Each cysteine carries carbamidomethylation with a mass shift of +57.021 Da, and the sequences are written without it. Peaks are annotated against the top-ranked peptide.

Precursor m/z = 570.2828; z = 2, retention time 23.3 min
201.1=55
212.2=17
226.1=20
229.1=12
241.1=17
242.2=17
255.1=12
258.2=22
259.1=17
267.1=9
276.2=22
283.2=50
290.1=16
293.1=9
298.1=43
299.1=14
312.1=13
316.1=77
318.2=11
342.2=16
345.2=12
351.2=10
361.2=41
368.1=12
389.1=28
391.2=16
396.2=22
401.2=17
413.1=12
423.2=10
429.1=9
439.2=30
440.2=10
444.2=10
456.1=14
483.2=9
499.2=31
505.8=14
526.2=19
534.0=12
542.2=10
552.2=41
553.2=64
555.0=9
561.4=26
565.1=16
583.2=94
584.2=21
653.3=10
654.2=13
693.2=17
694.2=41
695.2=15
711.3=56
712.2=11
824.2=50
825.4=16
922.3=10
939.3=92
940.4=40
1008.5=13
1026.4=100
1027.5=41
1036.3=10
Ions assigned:
- y2, 276.2
- y3, 439.2
- y4, 526.2
- y5, 583.2
- y6, 711.3
- y7, 824.2
- y8, 939.3
- y9, 1026.4
- b2, 201.1
- b3, 316.1
- b4, 429.1
- y8-NH3, 922.3
- b3-H2O, 298.1
- a4, 401.2
- precursor-H2O^2, 561.4
- y3+i, 440.2
- y5+i, 584.2
- y6+i, 712.2
- y7+i, 825.4
- y8+i, 940.4
- y9+i, 1027.5
Ranking:
1) LSDLQGSYEK	0.99
PTMs: none | Precursor error: +0.4 ppm | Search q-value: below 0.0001

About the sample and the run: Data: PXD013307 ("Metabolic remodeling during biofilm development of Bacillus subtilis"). Organism of origin: Bacillus subtilis subsp. subtilis NCIB 3610 = ATCC 6051 = DSM 10. Sample details: strain: NCIB 3610; material: pellicle biofilm cells; time: 32 h. Digestion protease: trypsin. Spectra were acquired by HCD fragmentation. Low-resolution MS/MS; allow 0.5 m/z on fragment masses.